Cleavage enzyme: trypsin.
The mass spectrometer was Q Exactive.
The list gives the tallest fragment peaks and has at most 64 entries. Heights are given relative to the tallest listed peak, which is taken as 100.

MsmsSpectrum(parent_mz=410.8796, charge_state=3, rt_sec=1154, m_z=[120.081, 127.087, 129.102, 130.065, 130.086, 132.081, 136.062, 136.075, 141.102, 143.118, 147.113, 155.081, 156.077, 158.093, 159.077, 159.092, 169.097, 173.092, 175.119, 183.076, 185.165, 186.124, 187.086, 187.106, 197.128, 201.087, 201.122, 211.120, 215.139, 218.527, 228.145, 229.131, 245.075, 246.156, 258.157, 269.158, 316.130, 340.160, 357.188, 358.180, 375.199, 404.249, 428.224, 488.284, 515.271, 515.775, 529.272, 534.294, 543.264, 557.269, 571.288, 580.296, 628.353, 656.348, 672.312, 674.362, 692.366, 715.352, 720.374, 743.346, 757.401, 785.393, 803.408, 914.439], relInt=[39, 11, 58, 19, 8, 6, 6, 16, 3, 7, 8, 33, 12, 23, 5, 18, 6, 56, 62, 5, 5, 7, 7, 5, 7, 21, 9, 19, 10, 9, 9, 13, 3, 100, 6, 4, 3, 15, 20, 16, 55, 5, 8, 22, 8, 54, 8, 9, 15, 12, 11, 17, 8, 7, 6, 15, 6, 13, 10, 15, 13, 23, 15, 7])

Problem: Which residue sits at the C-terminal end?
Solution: Arginine, written R.

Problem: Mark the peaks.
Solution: 175.119 is y1+, 246.156 is y2+, 375.199 is y3+, 488.284 is y4+, 674.362 is y5+, 803.408 is y6+, 515.775 is y8++, 580.296 is y9++, 201.087 is b2+, 428.224 is b4+, 557.269 is b5+, 743.346 is b6+, 158.093 is y1-NH3+, 228.145 is y2-H2O+, 229.131 is y2-NH3+, 357.188 is y3-H2O+, 656.348 is y5-H2O+, 785.393 is y6-H2O+, 571.288 is y9-H2O++, 183.076 is b2-H2O+, 173.092 is a2+, 529.272 is a5+, 715.352 is a6+, 316.130 is internal-EW, 543.264 is internal-AREW, 159.092 is imm. W

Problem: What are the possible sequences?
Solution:
1) AEAREWIEAR, very strong, 99%

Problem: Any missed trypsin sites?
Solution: The peptide has 1, after R4.

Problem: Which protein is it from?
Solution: ATP citrate synthase (AA0117_g249, A0A177DSJ7, Alternaria alternata), residues 98 to 107; the same sequence is also encoded elsewhere (other genes: 1).

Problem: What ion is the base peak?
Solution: m/z 246.156 is labelled y2+, which refers to the last 2 residues (AR), charge 1+.